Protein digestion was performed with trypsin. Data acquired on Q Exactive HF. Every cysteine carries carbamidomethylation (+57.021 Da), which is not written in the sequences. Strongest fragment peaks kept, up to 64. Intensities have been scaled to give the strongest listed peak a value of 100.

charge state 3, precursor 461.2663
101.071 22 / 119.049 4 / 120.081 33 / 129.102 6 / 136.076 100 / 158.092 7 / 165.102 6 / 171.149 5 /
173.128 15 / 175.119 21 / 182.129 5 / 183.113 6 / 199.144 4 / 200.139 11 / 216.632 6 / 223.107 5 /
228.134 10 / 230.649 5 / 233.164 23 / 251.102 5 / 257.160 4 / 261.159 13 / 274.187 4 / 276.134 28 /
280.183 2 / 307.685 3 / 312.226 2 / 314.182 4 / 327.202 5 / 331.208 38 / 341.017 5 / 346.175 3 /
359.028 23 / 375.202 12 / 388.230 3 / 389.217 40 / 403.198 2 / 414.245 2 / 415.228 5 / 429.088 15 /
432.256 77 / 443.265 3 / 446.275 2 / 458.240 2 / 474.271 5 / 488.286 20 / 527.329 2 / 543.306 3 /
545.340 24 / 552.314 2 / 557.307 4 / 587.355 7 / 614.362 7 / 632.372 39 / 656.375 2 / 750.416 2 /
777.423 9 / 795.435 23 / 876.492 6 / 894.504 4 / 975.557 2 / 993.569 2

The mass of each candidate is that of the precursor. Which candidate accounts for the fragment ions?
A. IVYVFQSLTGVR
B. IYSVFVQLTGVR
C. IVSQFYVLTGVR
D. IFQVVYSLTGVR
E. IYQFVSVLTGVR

Option D. How many b and y ions match? 8 for A, 6 for B, 6 for C, 15 for D and 6 for E.

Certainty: confident
Peak assignments:
- Q immonium, 101.071
- F immonium, 120.081
- Y immonium, 136.076
- y1-NH3, 158.092
- internal VV-CO, 171.149
- y1, 175.119
- internal VV, 199.144
- internal QV-CO, 200.139
- y4²⁺, 216.632
- internal YS-CO, 223.107
- internal QV, 228.134
- a2, 233.164
- internal YS, 251.102
- y2-NH3, 257.160
- b2, 261.159
- y2, 274.187
- internal FQ, 276.134
- y6-H2O²⁺, 307.685
- y3-NH3, 314.182
- internal QVV, 327.202
- y3, 331.208
- internal FQV, 375.202
- b3, 389.217
- y4-H2O, 414.245
- y4-NH3, 415.228
- y4, 432.256
- internal FQVV, 474.271
- b4, 488.286
- y5-H2O, 527.329
- y5, 545.340
- y10-H2O²⁺, 552.314
- b5, 587.355
- y6-H2O, 614.362
- y6, 632.372
- b6, 750.416
- y7-H2O, 777.423
- y7, 795.435
- y8-H2O, 876.492
- y8, 894.504
- y9-H2O, 975.557
- y9, 993.569